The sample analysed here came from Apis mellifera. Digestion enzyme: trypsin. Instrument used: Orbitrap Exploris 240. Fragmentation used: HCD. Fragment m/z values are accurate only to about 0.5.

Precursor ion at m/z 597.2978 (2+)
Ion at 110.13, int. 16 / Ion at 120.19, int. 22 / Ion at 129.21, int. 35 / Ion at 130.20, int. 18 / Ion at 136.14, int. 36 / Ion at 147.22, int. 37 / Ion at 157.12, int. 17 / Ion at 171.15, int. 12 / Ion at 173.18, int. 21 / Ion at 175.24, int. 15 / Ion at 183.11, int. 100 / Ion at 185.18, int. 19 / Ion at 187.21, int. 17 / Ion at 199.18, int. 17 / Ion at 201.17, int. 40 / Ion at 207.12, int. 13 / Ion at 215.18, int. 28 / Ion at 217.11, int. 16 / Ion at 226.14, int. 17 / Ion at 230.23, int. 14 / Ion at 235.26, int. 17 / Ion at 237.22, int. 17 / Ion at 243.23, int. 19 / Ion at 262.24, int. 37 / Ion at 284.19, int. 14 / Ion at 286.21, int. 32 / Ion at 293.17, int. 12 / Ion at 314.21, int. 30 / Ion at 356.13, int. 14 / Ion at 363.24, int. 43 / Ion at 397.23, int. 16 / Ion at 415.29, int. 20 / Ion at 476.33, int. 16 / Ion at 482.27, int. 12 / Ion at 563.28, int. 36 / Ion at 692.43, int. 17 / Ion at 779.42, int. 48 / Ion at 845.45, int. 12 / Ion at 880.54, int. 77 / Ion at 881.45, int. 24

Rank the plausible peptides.
1. (+42.01)-SALTSESLTDK (prob. 99%)

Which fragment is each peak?
147.22  y1
262.24  y2
363.24  y3
476.33  y4
563.28  y5
692.43  y6
779.42  y7
880.54  y8
201.17  b2
314.21  b3
415.29  b4
129.21  y1-H2O
183.11  b2-H2O
397.23  b4-H2O
173.18  a2
286.21  a3
881.45  y8 isotope

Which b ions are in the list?
b2, b3 and b4.